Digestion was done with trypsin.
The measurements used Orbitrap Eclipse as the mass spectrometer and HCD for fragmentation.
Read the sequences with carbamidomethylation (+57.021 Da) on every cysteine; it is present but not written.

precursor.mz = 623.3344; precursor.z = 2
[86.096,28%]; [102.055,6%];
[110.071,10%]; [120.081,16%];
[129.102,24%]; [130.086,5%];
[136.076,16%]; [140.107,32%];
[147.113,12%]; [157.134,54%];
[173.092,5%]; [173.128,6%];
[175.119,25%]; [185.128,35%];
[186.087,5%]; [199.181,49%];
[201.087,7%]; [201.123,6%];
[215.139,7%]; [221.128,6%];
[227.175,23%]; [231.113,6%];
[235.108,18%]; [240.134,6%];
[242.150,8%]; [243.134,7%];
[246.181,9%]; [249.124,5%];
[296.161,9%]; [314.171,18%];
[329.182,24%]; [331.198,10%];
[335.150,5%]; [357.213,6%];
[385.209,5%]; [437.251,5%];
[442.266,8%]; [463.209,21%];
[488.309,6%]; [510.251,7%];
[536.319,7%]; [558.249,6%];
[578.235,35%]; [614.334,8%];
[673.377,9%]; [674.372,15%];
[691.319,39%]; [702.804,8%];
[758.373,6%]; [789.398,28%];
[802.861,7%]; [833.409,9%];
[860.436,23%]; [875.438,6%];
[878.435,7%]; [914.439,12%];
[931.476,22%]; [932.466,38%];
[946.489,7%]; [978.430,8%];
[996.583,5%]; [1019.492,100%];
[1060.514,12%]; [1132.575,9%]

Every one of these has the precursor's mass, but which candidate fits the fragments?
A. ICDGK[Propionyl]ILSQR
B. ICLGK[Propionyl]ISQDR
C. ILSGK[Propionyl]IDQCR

Candidate C. b and y ion matches: 2 for A, 2 for B and 11 for C.

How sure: very likely
Fragment assignments: y8 1019.492, a2 199.181, y5 691.319, y7 932.466, y4 578.235, imm(L/I) 86.096, y1 175.119, SGK[Propionyl] internal 329.182, b2 227.175, y3 463.209, y9 1132.575, LSGK[Propionyl] internal 442.266, parent-H2O^2 614.334, GK[Propionyl] internal 242.150, y8^2 510.251, y6 875.438, LS internal 201.123, LS-CO internal 173.128, y2 335.150